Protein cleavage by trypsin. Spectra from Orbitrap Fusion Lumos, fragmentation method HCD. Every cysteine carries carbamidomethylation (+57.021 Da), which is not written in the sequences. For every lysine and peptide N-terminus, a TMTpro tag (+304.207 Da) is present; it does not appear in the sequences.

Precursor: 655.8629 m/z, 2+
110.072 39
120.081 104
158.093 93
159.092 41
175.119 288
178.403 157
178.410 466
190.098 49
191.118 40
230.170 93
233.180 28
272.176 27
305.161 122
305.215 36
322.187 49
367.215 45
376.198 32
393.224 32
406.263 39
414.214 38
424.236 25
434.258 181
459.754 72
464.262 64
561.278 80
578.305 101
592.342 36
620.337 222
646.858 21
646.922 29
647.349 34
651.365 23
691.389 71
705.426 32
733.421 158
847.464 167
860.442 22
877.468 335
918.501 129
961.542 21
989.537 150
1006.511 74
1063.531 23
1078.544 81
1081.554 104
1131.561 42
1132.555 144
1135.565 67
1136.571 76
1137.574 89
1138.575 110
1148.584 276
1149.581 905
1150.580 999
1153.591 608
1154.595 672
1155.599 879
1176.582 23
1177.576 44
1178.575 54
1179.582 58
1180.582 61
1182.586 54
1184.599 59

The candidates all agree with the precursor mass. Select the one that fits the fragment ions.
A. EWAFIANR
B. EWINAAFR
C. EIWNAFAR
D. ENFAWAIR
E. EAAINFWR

The peptide is EWINAAFR (B). b and y ion matches: 5 for A, 13 for B, 9 for C, 3 for D and 3 for E.

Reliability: high
Assignments: 175.119 [y1] | 322.187 [y2] | 393.224 [y3] | 464.262 [y4] | 578.305 [y5] | 691.389 [y6] | 877.468 [y7] | 434.258 [b1] | 620.337 [b2] | 733.421 [b3] | 847.464 [b4] | 918.501 [b5] | 989.537 [b6] | 158.093 [y1-NH3] | 305.161 [y2-NH3] | 376.198 [y3-NH3] | 561.278 [y5-NH3] | 860.442 [y7-NH3] | 406.263 [a1] | 592.342 [a2] | 705.426 [a3] | 961.542 [a6] | 646.858 [precursor-H2O++] | 647.349 [precursor-NH3++] | 414.214 [internal WIN] | 120.081 [imm(F)] | 159.092 [imm(W)] | 305.215 [cleaved tag]